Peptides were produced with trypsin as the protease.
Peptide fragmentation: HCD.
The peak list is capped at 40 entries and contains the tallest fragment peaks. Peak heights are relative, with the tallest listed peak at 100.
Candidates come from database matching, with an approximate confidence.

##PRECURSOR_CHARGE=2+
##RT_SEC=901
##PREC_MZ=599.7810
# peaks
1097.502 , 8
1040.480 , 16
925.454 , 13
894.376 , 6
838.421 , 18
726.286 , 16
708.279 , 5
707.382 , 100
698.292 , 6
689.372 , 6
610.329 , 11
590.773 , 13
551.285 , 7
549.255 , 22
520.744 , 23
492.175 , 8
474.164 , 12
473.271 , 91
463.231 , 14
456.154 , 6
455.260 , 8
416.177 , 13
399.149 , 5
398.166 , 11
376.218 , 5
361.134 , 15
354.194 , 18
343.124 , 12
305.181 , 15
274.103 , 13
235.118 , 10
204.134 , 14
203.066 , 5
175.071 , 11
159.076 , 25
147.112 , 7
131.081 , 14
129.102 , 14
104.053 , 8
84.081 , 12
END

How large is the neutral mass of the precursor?
With 1.00728 as the proton mass, (m/z − 1.00728) × 2 = 1197.547 Da.

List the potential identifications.
TGN[Deamidated]SMPHPATGK
Probability: 99%

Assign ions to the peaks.
y1 +K at 147.112 | y2 +G at 204.134 | y3 +T at 305.181 | y4 +A at 376.218 | y5 +P at 473.271 | y6 +H at 610.329 | y7 +P at 707.382 | y7++ at 354.194 | y8 +M at 838.421 | y9 +S at 925.454 | y9++ at 463.231 | y10 +N[Deamidated] at 1040.480 | y10++ at 520.744 | y11 +G at 1097.502 | y11++ at 549.255 | b2 +TG at 159.076 | b3 +N[Deamidated] at 274.103 | b4 +S at 361.134 | b5 +M at 492.175 | b7 +PH at 726.286 | b9 +PA at 894.376 | y1-H2O at 129.102 | y5-H2O at 455.260 | y7-H2O at 689.372 | b4-H2O at 343.124 | b5-H2O at 474.164 | b7-H2O at 708.279 | a2 at 131.081 | a7 at 698.292 | precursor-H2O++ at 590.773 | internal-N[Deamidated]S-CO at 175.071 | internal-N[Deamidated]S at 203.066 | internal-PH at 235.118 | imm. K-NH3 at 84.081 | imm. M at 104.053

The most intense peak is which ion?
Ion: y7. m/z: 707.382. Corresponds to the last 7 residues (PHPATGK), charge 1+.